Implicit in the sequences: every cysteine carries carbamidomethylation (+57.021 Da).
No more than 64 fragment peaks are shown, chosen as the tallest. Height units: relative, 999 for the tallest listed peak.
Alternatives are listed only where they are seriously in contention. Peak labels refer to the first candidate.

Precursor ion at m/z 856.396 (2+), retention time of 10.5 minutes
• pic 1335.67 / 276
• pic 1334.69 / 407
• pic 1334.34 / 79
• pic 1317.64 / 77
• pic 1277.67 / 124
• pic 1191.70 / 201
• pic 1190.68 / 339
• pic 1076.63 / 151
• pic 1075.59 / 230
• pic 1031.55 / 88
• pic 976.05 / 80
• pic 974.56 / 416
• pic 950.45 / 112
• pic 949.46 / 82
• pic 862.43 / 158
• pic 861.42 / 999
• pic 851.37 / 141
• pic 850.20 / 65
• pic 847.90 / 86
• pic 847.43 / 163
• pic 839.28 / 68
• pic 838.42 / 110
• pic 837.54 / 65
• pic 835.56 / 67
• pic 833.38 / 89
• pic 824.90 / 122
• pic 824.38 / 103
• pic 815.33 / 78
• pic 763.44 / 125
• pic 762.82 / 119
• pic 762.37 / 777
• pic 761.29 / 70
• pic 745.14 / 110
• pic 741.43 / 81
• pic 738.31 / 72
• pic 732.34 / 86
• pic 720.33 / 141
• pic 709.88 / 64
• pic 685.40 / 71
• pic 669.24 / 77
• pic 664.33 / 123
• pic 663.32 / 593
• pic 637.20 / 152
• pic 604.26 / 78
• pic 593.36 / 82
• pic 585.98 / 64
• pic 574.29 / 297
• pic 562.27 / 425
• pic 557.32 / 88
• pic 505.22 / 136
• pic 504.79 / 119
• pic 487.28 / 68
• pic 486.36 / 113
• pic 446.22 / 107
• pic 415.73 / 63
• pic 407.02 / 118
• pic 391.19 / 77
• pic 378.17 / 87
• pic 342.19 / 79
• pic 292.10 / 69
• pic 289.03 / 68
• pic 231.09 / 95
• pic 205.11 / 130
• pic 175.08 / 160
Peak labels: 175.08 -> y_1; 391.19 -> y_3; 505.22 -> y_4; 562.27 -> y_5; 663.32 -> y_6; 762.37 -> y_7; 861.42 -> y_8; 974.56 -> y_9; 1075.59 -> y_10; 1190.68 -> y_11; 1277.67 -> y_12; 1334.69 -> y_13; 741.43 -> y_14²⁺; 231.09 -> b_2; 378.17 -> b_3; 637.20 -> b_6; 738.31 -> b_7; 851.37 -> b_8; 950.45 -> b_9; 1317.64 -> y_13-NH3; 732.34 -> y_14-H2O²⁺; 720.33 -> b_7-H2O; 833.38 -> b_8-H2O; 1031.55 -> b_10-H2O; 847.43 -> precursor-H2O²⁺; 664.33 -> y_6 iso1; 862.43 -> y_8 iso1; 1076.63 -> y_10 iso1; 1191.70 -> y_11 iso1; 1335.67 -> y_13 iso1
Interpretation: TEM[+15.9949]GSDTIVVTGNTDR
Confidence: 99%
Modified residues: oxidation on M3
Chemical formula: C67H114N20O30S
Calculated mass: 1710.7730 Da
Explained intensity: 69%
Bond coverage: 13 of 15
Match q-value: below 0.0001
Protein match: PEFG-CTERM sorting domain-containing protein (Nmar_0344, A9A456)
Species: Nitrosopumilus maritimus
Precursor neutral mass: 1710.777 Da
Order taken from the database: T1-E2, T14-D15

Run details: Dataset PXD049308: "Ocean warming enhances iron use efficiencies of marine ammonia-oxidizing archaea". The biological material was derived from Nitrosopumilus maritimus SCM1. Conditions of this sample: strain: SCM1; material: whole cells; medium: trace metal clean medium with 1 mM ammonia. Protease: trypsin. What were the spectra measured on? Orbitrap Fusion. MS2 resolution: low (0.5 m/z tolerance).